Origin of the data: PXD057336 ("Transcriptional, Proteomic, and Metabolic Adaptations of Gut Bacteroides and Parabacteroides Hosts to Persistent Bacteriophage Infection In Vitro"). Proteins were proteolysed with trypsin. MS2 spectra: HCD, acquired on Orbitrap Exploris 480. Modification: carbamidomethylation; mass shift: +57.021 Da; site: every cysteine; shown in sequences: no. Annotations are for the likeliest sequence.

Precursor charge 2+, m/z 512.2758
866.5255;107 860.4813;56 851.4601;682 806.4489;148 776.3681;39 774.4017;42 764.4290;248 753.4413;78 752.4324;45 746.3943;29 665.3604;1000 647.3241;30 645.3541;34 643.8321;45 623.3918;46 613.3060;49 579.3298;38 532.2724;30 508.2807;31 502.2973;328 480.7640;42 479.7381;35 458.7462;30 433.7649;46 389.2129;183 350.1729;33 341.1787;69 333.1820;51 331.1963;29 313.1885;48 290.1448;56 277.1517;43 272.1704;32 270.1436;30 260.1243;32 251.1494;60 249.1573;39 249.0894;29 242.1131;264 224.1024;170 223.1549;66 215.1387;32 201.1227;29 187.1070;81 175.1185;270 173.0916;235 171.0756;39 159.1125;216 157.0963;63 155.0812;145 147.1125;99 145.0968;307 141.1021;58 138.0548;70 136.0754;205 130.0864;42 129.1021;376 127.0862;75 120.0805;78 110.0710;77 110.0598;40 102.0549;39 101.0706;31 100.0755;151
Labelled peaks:
- 175.12: y1 +R
- 290.14: y2 +D
- 389.21: y3 +V
- 502.30: y4 +L
- 665.36: y5 +Y
- 333.18: y5++
- 764.43: y6 +V
- 851.46: y7 +S
- 173.09: b2 +AT
- 260.12: b3 +S
- 155.08: b2-H2O
- 242.11: b3-H2O
- 341.18: b4-H2O
- 145.10: a2
- 159.11: internal SV-CO
- 187.11: internal SV
- 249.16: internal YL-CO
- 277.15: internal YL
- 350.17: internal SVY
- 136.08: immonium Y
Sequences that fit:
  ATSVYLVDR [confident, 99%]
Modified residues: none
Calculated monoisotopic mass: 1022.5397 Da
Bonds covered: 7 of 8